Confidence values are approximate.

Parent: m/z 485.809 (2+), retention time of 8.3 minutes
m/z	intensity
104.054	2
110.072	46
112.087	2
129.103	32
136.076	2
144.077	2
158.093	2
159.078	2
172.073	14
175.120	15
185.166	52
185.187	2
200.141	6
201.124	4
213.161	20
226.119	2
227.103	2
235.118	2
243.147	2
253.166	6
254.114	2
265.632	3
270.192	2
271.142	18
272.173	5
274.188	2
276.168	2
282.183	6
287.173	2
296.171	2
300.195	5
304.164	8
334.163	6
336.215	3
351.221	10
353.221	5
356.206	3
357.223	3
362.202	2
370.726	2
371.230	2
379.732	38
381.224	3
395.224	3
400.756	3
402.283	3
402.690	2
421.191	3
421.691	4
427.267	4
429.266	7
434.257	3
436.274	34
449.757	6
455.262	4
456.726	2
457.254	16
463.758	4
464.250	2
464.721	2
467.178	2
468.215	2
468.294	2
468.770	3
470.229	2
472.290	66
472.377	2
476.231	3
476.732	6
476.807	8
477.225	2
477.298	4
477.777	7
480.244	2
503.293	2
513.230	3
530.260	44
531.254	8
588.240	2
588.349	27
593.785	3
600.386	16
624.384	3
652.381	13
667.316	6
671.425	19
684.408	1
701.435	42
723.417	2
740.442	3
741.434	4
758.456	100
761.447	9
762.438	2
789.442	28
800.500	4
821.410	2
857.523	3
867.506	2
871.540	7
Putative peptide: VLSAKPLSR - very high
Mods: none | Molecular formula: C43H79N13O12 | Explained intensity: 48% | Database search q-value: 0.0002 | Taxon: Acididesulfobacillus acetoxydans | Measured neutral mass: 969.603 Da
Fragment matches:
112.087,immonium R-NH3
158.093,y1-NH3
159.078,internal-SA
175.120,y1
185.166,a2
200.141,internal-AK
201.124,internal-LS
213.161,b2
282.183,b3-H2O
287.173,internal-SAK
300.195,b3
336.215,y6++
353.221,b4-H2O
357.223,y3-H2O
370.726,y7-H2O++
371.230,b4
379.732,y7++
427.267,y8-H2O++
436.274,y8++
455.262,y4-NH3
472.290,y4
476.807,p-H2O++
477.298,p-NH3++
600.386,y5
671.425,y6
740.442,y7-H2O
741.434,y7-NH3
758.456,y7
871.540,y8

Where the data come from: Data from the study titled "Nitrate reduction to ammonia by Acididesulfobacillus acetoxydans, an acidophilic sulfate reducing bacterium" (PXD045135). Taxon: Acididesulfobacillus acetoxydans. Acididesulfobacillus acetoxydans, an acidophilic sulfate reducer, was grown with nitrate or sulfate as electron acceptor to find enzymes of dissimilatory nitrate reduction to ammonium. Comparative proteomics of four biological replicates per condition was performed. Experimental condition: strain: DSM 29876; material: cells; medium: anoxic basal medium with glycerol and yeast extract; time: mid-exponential phase; treatment: nitrate as electron acceptor (20 mM nitrate). Peptides were produced with trypsin as the protease. The mass spectrometer used was Orbitrap Exploris 480, with HCD as the fragmentation method.